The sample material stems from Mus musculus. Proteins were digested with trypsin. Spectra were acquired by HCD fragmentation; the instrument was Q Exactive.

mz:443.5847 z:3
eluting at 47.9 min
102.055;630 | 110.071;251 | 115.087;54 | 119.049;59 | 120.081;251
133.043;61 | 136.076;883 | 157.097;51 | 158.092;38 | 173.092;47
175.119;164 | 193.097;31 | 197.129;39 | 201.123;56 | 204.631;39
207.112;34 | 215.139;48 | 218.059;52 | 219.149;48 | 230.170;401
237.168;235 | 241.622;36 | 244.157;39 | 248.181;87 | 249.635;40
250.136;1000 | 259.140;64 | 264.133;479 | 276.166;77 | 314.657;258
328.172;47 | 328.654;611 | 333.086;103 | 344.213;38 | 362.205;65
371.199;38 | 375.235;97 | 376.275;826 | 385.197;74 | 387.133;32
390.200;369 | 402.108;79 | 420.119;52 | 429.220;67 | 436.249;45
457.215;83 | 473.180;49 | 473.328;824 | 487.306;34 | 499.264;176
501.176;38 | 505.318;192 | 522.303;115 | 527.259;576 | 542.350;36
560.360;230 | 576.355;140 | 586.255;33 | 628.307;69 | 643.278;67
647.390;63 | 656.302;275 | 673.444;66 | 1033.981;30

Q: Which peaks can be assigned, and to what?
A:
immonium E: 102.055
immonium H: 110.071
immonium C(cam): 133.043
internal LS: 201.123
intact tag: 230.170
y_2²⁺: 237.168
b_2²⁺: 264.133
b_3²⁺: 328.654
a_1: 362.205
y_1: 376.275
b_4²⁺: 385.197
b_1: 390.200
y_2: 473.328
a_2: 499.264
b_2: 527.259
y_3-H2O: 542.350
y_3: 560.360
a_3: 628.307
b_3: 656.302
y_4: 673.444

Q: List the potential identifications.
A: [TMT6plex]-C[Carbamidomethyl]HELSPK[TMT6plex] [0.99]

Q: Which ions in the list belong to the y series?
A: y1, y2, y3 and y4.

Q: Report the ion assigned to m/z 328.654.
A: The signal at m/z 328.654 corresponds to b_3²⁺, namely the first 3 residues (CHE), charge 2+.

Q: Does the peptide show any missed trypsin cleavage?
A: None present.